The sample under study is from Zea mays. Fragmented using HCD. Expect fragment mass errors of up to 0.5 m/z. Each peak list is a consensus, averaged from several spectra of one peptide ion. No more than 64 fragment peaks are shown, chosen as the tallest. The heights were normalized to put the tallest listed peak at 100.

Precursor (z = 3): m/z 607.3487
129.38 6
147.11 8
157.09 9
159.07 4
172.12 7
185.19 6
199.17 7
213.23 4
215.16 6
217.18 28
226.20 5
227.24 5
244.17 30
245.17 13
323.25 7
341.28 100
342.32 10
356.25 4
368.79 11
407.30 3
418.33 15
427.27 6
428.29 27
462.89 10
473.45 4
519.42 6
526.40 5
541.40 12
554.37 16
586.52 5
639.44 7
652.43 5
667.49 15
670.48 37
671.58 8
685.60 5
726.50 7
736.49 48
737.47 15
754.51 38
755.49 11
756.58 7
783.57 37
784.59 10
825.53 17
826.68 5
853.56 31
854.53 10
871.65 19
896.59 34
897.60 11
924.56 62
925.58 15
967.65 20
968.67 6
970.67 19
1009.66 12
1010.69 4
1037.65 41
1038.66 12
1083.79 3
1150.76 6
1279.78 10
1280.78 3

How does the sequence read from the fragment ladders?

Precursor: m/z 607.3487; charge: 3+; neutral mass: 1819.024 Da.

y ladder, starting at 19.018 for water plus a proton, read from the C-terminus:
y1 147.11: +128.09 = K/Q
y2 244.17: +97.06 = P
y3 341.28: +97.11 = P
y4 428.29: +87.01 = S
y5 541.40: +113.11 = L/I
y6 670.48: +129.08 = E
y7 783.57: +113.09 = L/I
y8 896.59: +113.02 = L/I
y9 967.65: +71.06 = A
End of the y ladder to MH+: 852.38 = an open gap

b ions: N-terminus first, starting mass one proton (1.007):
b(n) 407.30: +406.29 = an open gap
b(n) 554.37: +147.07 = F
b(n) 667.49: +113.12 = L/I
b(n) 754.51: +87.02 = S
b(n) 853.56: +99.05 = V
b(n) 924.56: +71.00 = A
b(n) 1037.65: +113.09 = L/I
b(n) 1150.76: +113.11 = L/I
b(n) 1279.78: +129.02 = E

From these steps alone: <406.29>FLSVALLELSPP(K/Q). L is written for L/I.

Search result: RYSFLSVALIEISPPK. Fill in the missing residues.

The gap of 406.29 is RYS, calculated 406.196.
Total: 1819.024 Da calculated, 1819.024 Da from the precursor.

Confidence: almost certain, 99%
Peak labels: 147.11 [y1], 226.20 [y2-H2O], 227.24 [y2-NH3], 244.17 [y2], 323.25 [y3-H2O], 341.28 [y3], 407.30 [b3], 427.27 [b7 2+], 428.29 [y4], 462.89 [b8 2+], 519.42 [b9 2+], 541.40 [y5], 554.37 [b4], 639.44 [a5], 652.43 [y6-H2O], 667.49 [b5], 670.48 [y6], 671.58 [y6 M+1], 726.50 [a6], 736.49 [b6-H2O], 754.51 [b6], 755.49 [b6 M+1], 783.57 [y7], 784.59 [y7 M+1], 825.53 [a7], 853.56 [b7], 854.53 [b7 M+1], 896.59 [y8], 897.60 [y8 M+1], 924.56 [b8], 925.58 [b8 M+1], 967.65 [y9], 968.67 [y9 M+1], 1009.66 [a9], 1037.65 [b9], 1038.66 [b9 M+1], 1150.76 [b10], 1279.78 [b11], 1280.78 [b11 M+1]